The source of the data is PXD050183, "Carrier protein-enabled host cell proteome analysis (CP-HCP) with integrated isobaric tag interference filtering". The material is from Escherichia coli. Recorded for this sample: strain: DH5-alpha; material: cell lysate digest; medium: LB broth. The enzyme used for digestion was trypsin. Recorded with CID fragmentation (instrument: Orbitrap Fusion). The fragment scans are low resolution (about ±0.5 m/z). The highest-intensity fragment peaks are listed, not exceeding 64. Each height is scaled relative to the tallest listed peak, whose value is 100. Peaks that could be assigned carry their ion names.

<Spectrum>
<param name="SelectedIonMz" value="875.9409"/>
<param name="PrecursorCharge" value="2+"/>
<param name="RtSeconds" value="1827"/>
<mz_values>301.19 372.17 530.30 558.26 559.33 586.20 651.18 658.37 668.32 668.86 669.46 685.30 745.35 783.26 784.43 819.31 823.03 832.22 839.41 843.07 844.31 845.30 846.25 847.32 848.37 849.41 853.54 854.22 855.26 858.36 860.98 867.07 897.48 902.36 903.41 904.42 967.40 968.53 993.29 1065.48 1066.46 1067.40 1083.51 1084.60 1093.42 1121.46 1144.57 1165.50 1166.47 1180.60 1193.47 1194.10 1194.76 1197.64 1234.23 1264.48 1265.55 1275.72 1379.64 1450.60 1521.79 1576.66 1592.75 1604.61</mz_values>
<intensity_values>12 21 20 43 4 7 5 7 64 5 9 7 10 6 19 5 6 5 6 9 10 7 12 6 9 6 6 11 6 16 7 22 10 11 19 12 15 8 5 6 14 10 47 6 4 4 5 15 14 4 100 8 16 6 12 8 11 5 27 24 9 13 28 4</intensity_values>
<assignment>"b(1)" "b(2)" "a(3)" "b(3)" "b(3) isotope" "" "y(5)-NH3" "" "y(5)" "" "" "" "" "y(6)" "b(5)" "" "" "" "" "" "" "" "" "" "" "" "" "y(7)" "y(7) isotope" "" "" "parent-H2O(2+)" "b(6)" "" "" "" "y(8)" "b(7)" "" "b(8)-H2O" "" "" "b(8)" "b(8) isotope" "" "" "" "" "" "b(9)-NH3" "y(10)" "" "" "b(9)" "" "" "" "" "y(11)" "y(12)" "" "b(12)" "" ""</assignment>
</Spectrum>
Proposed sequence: [TMT6plex]-AAWPEIADNYSER
Posterior probability: 0.99
Also possible: none found
Modified residues: a TMT 6/10/11-plex tag on the N-terminus
Chemical formula: C75[13C]4H116N19[15N]O25
Calculated mass: 1749.8525 Da
Precursor error: +8.4 ppm
Cleavages seen: 9 of 12
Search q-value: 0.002
Cleavage: one end was not made by the enzyme
Order not shown by the fragments: P4-E5, Y10-E12